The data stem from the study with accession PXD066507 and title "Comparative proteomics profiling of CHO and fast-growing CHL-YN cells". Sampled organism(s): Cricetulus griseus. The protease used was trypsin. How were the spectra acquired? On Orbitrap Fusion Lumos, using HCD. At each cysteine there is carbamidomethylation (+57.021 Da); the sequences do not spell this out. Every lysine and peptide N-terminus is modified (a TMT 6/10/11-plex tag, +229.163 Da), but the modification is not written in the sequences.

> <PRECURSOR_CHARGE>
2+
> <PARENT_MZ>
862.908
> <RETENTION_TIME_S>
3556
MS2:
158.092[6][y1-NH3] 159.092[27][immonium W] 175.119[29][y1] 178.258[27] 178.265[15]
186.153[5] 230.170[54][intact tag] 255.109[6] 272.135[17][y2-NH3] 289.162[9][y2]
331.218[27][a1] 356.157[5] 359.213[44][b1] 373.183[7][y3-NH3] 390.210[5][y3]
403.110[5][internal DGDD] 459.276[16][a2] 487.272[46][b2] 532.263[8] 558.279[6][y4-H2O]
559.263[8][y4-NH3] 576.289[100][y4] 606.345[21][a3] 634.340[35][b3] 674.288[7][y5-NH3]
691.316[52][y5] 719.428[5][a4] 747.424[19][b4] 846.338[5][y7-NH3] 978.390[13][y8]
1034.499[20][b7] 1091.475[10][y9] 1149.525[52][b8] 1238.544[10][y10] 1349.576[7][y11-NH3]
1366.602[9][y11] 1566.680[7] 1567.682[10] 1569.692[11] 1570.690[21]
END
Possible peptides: {"EQFLDGDDWTNR": "99%"}
PTMs: only the fixed ones
Backbone bonds with an ion: 9 of 11
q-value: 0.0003
Observed mass: 1723.801 Da
Order not fixed by the main ion series: D5-D7